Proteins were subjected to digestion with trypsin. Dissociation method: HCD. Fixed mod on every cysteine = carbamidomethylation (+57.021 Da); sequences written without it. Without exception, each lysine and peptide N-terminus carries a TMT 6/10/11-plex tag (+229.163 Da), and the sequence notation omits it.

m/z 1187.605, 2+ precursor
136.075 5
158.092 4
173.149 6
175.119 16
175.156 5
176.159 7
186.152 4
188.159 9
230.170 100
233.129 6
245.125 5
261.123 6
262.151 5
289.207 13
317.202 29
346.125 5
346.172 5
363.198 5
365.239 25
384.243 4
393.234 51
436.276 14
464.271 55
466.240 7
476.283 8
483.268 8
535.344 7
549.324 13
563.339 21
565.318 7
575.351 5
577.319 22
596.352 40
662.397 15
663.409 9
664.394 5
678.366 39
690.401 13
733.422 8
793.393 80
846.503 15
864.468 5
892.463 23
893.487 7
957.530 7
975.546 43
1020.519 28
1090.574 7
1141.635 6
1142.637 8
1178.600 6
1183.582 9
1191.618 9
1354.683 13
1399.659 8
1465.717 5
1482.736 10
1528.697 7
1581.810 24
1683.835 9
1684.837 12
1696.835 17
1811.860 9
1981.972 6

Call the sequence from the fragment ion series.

A precursor at m/z 1187.605 with charge 2+ means a neutral mass of 2373.195 Da.

Beginning at water plus a proton (19.018), read the y ions from the C-terminus:
y1 175.119: +156.101 = R
y2 262.151: +87.032 = S
y3 363.198: +101.047 = T
y4 476.283: +113.085 = L/I
y5 575.351: +99.068 = V
y7 733.422: +158.071 = a gap consistent with A + S, or G + T
y8 846.503: +113.081 = L/I
y9 975.546: +129.043 = E
y10 1090.574: +115.028 = D
y11 1191.618: +101.044 = T
y12 1354.683: +163.065 = Y
y13 1482.736: +128.053 = Q
y14 1581.810: +99.074 = V
y15 1696.835: +115.025 = D
y16 1811.860: +115.025 = D
y18 1981.972: +170.112 = a gap consistent with A + V, or G + L/I
From the final y ion to the full peptide (MH+): 392.23 = Y with the terminal +229.16

Stepping through the b ions from the N-terminus, beginning from a proton (1.007):
b1 393.234: +392.227 = Y with the terminal +229.16
b2 464.271: +71.037 = A
b3 563.339: +99.068 = V
b4 678.366: +115.027 = D
b5 793.393: +115.027 = D
b6 892.463: +99.070 = V
b7 1020.519: +128.056 = Q
b8 1183.582: +163.063 = Y
b10 1399.659: +216.077 = a gap consistent with D + T, or E + S
b11 1528.697: +129.038 = E

Partial sequence: YAVDDVQYTDEL[gap 158.071]VLTSR. Read L as L or I.

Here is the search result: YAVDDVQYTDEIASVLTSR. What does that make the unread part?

158.071 = AS (calculated 158.069)
The whole peptide comes to 2373.190 Da, against 2373.195 measured.

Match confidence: near certain, 99%
Peak annotations: 175.119: y1 | 262.151: y2 | 363.198: y3 | 476.283: y4 | 575.351: y5 | 733.422: y7 | 846.503: y8 | 975.546: y9 | 1090.574: y10 | 1191.618: y11 | 1354.683: y12 | 1482.736: y13 | 1581.810: y14 | 1696.835: y15 | 1811.860: y16 | 1981.972: y18 | 393.234: b1 | 464.271: b2 | 563.339: b3 | 678.366: b4 | 793.393: b5 | 892.463: b6 | 1020.519: b7 | 1183.582: b8 | 1399.659: b10 | 1528.697: b11 | 158.092: y1-NH3 | 245.125: y2-NH3 | 346.172: y3-NH3 | 957.530: y9-H2O | 1465.717: y13-NH3 | 365.239: a1 | 436.276: a2 | 535.344: a3 | 864.468: a6 | 1178.600: parent-H2O++ | 346.125: int. TDE | 136.075: Y immonium | 230.170: whole tag